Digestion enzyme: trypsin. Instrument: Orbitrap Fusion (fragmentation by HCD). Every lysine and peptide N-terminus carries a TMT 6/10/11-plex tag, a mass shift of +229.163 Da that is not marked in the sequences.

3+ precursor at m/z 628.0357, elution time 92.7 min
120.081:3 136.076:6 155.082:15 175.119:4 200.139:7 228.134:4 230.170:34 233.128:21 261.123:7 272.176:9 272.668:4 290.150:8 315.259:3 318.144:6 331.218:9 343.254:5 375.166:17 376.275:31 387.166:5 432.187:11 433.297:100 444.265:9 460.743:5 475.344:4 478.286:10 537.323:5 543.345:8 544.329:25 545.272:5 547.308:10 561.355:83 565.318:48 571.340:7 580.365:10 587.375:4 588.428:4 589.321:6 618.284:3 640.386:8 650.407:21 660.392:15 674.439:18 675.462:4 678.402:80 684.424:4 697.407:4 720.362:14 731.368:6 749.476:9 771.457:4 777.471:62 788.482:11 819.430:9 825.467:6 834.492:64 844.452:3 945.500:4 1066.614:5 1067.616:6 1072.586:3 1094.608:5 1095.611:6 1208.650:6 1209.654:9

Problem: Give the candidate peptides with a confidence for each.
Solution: TFSLVGPYNIQGK
Reliability: 99%
Next best: n/a

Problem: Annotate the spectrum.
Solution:
m/z 433.297: y2
m/z 561.355: y3
m/z 678.402: b4
m/z 834.492: b6
m/z 777.471: b5
m/z 565.318: b3
m/z 230.170: tag ion
m/z 376.275: y1
m/z 544.329: y3-17
m/z 650.407: a4
m/z 233.128: PY-28 internal
m/z 674.439: y4
m/z 375.166: PYN internal
m/z 155.082: GP internal
m/z 660.392: b4-18
m/z 788.482: y5
m/z 432.187: GPYN internal
m/z 478.286: b2
m/z 547.308: b3-18
m/z 749.476: a5
m/z 1209.654: b9 iso1
m/z 331.218: b1
m/z 543.345: y3-18
m/z 261.123: PY internal
m/z 200.139: NI-28 internal
m/z 1095.611: b8 iso1
m/z 136.076: Y immonium
m/z 1208.650: b9
m/z 318.144: GPY internal
m/z 1067.616: a8 iso1
m/z 1094.608: b8
m/z 537.323: a3
m/z 1066.614: a8
m/z 771.457: y5-17
m/z 272.668: y3-17(2+)
m/z 228.134: NI internal
m/z 120.081: F immonium

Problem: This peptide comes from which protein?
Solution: Protein takeout (to, Q9VBV3), residues 119 to 131.

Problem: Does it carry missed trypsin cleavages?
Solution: Missed sites: 0.

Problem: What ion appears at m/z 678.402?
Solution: Peak m/z 678.402 -> b4: the first 4 residues (TFSL), charge 1+.